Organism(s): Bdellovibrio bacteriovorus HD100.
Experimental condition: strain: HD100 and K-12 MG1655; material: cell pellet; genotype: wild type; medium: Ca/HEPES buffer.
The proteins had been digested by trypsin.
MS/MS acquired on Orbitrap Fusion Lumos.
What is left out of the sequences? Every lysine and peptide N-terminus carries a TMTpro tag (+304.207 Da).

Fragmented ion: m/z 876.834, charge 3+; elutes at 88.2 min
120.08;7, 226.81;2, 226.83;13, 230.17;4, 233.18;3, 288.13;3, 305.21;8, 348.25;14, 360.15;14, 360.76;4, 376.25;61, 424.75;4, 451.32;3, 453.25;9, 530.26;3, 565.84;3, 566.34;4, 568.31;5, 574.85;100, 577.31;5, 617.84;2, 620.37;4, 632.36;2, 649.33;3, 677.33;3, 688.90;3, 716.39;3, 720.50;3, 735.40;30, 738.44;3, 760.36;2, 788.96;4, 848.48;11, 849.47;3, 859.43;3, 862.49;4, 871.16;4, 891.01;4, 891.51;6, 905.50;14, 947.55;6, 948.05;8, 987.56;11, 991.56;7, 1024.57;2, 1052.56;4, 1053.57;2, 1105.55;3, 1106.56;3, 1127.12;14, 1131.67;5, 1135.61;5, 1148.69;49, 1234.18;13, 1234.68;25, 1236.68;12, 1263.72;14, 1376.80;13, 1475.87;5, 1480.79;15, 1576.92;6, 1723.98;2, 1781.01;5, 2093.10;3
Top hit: APFDLGFTVIDPTTELRK
Confidence: 99%
Mods: only the fixed ones
Elemental formula: C109[13C]14H196N24[15N]4O34
Share of listed intensity explained: 80%
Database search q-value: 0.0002
Source protein: Probable periplasmic serine endoprotease DegP-like (algY, Q6MJH7)
Species: Bdellovibrio bacteriovorus
Precursor neutral mass: 2627.480 Da
Order not fixed by the main ion series: P2-F3, P12-E15, L16-R17
Fragment ions: {"Imm-F": 120.08, "tag ion": 305.21, "a1": 348.25, "PFD internal": 360.15, "y3++": 360.76, "b1": 376.25, "y1": 451.32, "PFDLG internal": 530.26, "y7-H2O++": 565.84, "y7-NH3++": 566.34, "y7++": 574.85, "b3": 620.37, "y8++": 632.36, "PFDLGF internal": 677.33, "y9++": 688.90, "y3": 720.50, "b4": 735.40, "y10++": 738.44, "y11++": 788.96, "b5": 848.48, "y12++": 862.49, "parent-NH3+++": 871.16, "y13++": 891.01, "y13++ isotope": 891.51, "b6": 905.50, "y14++": 947.55, "y14++ isotope": 948.05, "y17++": 1127.12, "y7-NH3": 1131.67, "b8-H2O": 1135.61, "y7": 1148.69, "b9-H2O": 1234.68, "y8": 1263.72, "y9": 1376.80, "y10": 1475.87, "b11": 1480.79, "y11": 1576.92, "y12": 1723.98, "y13": 1781.01}